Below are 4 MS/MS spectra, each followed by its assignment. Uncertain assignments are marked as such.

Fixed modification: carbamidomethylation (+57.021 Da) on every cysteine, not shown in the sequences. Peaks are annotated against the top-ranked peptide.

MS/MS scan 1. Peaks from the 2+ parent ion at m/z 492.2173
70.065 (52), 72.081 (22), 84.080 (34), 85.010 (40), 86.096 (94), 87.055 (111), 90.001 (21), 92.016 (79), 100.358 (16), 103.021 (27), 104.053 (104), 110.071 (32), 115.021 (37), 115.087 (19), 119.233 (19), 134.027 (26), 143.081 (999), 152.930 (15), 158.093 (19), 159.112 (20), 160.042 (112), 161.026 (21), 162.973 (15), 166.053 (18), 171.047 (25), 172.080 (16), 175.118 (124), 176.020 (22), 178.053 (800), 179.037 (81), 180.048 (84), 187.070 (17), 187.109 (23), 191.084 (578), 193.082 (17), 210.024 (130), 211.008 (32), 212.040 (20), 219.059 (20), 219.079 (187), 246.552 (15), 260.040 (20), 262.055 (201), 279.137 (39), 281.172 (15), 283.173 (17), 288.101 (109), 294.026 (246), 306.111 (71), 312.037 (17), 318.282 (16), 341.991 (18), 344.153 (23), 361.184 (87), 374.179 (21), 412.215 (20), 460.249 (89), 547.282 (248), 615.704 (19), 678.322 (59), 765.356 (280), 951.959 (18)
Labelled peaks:
- 175.12: y1 +R
- 361.18: y3 +GE
- 460.25: y4 +V
- 547.28: y5 +S
- 678.32: y6 +M
- 765.36: y7 +S
- 219.08: b2 +SM
- 306.11: b3 +S
- 158.09: y1-NH3
- 344.15: y3-NH3
- 374.18: y7-H2O²⁺
- 288.10: b3-H2O
- 191.08: a2
- 72.08: Imm-V
- 104.05: Imm-M
Hits:
#1 SMSMSVGER: 95%
Mods: none
Error: -1.2 ppm
Order not shown by the fragments: S1-M2, G7-E8

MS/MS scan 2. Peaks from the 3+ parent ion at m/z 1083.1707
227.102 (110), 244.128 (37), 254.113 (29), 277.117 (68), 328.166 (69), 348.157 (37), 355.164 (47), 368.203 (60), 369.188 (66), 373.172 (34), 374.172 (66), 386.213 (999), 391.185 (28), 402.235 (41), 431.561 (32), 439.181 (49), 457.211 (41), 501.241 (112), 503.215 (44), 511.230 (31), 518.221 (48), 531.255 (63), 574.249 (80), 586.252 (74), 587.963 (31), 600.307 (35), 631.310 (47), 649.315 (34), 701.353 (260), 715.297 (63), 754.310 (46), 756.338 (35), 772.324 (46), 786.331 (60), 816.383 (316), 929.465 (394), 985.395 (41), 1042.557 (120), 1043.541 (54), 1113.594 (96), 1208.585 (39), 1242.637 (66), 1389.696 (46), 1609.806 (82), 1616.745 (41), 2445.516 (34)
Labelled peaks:
- 386.21: y3 +PNR
- 501.24: y4 +D
- 600.31: y5 +V
- 701.35: y6 +T
- 816.38: y7 +D
- 929.47: y8 +L
- 1042.56: y9 +I
- 1113.59: y10 +A
- 1242.64: y11 +E
- 1389.70: y12 +F
- 649.32: b6
- 368.20: y3-H2O
- 369.19: y3-NH3
- 518.22: b5-H2O
- 631.31: b6-H2O
- 227.10: int. EP
- 277.12: int. EF
- 328.17: int. PMV
- 374.17: int. PEF
- 439.18: int. EPDP
- 457.21: int. DLPM
- 503.22: int. PEFE
- 574.25: int. PEFEA
- 586.25: int. PMVEE
Hits:
#1 SLGYDLPMVEEGEPDPEFEAILDTVDPNR: 90%
Mods: none
Error: -0.4 ppm
Order not shown by the fragments: S1-L6, P7-E17, P27-R29

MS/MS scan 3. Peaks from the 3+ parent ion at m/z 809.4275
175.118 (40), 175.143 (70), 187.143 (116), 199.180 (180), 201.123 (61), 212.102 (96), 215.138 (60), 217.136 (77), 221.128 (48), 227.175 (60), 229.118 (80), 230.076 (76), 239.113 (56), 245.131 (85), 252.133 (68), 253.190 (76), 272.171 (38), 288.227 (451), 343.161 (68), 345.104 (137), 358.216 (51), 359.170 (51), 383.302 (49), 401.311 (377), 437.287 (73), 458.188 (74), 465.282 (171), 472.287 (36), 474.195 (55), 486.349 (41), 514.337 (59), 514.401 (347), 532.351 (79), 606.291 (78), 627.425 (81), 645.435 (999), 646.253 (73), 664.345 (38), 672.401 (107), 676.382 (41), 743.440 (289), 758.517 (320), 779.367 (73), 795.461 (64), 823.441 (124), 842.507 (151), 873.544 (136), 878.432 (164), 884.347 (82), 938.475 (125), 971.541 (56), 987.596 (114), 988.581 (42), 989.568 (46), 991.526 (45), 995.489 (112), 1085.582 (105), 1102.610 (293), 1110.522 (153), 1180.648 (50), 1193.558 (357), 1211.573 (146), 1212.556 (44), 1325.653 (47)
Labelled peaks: none
Hits: no confident match

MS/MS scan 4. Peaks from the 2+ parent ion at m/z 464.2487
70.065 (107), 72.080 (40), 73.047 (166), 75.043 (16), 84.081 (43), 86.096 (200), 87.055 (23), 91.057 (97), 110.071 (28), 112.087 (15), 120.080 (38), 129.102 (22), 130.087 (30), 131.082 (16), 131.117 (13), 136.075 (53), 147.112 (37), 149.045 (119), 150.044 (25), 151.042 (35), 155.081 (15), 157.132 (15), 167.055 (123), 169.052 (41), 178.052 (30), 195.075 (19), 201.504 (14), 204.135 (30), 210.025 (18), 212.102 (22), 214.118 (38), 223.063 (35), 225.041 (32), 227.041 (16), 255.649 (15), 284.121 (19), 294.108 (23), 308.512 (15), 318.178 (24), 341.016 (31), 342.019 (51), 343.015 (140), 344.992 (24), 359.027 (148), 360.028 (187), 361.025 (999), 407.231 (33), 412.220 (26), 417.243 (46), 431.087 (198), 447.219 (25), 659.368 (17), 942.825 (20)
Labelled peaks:
- 147.11: y1 +K
- 204.14: y2 +G
- 318.18: y3 +N
- 417.24: y4 +V
- 659.37: y6 +EL
- 407.23: y8²⁺ +PG
- 212.10: b2 +NP
- 129.10: y1-H2O
- 130.09: y1-NH3
- 195.08: b2-NH3
- 87.06: a1
- 70.07: Imm-P
- 72.08: Imm-V
- 84.08: Imm-K-NH3
- 86.10: Imm-L/I
Hits:
#1 NPGELVNGK: 95%
Mods: none
Error: +0.8 ppm
Order not shown by the fragments: E4-L5

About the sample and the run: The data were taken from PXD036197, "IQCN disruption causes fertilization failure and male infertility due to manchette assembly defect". Source species: Mus musculus. The digest was prepared with trypsin. Spectrometer: Q Exactive HF. Multiply charged fragments may be listed at their singly charged m/z, since the data were charge-deconvoluted.